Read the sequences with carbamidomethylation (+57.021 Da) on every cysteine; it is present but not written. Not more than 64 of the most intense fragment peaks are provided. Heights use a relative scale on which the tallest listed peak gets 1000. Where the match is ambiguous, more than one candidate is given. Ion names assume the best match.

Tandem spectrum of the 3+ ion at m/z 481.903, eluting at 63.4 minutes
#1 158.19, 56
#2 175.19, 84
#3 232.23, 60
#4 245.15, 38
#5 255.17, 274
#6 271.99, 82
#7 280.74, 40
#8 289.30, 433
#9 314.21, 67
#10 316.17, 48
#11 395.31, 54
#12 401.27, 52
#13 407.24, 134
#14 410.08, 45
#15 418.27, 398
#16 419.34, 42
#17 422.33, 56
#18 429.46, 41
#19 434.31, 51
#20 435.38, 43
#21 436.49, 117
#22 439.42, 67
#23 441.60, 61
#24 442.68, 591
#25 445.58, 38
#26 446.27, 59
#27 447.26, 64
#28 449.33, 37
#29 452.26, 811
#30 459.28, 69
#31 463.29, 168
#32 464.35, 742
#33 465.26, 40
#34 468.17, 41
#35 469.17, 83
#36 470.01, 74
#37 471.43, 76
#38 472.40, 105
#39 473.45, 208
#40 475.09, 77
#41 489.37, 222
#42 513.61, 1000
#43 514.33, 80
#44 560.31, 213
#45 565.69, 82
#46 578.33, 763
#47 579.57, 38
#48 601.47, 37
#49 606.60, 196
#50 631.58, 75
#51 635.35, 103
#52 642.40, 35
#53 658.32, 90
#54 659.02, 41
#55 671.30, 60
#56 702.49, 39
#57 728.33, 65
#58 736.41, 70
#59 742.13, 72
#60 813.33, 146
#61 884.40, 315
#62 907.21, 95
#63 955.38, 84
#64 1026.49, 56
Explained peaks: 513.61 [b12²⁺], 578.33 [b13²⁺], 464.35 [y10-H2O²⁺], 442.68 [b10²⁺], 289.30 [y3], 418.27 [y4], 884.40 [b10], 489.37 [y5], 560.31 [y6], 473.45 [y10²⁺], 606.60 [b14²⁺], 463.29 [y15³⁺], 813.33 [b9], 407.24 [b9²⁺], 472.40 [y5-NH3], 635.35 [b15²⁺], 175.19 [y1], 955.38 [b11], 232.23 [y2], 1026.49 [b12], 158.19 [y1-NH3], 395.31 [y9²⁺], 401.27 [y4-NH3], 419.34 [y4 13C], 702.49 [y8]
Assignment: GPGGE[Methyl]SRSAAAAEGGR, 75%; else GPGGESR[Methyl]SAAAAEGGR, 10%; else other, 15%
Observed mass: 1442.687 Da

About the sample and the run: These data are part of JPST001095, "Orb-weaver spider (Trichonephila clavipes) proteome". The sample was sourced from Trichonephila clavipes. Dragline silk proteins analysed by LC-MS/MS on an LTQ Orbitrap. Sample conditions: material: dragline silk. Proteins were subjected to digestion with trypsin. Acquisition was done on LTQ Orbitrap. The fragment scans are low resolution (about ±0.5 m/z).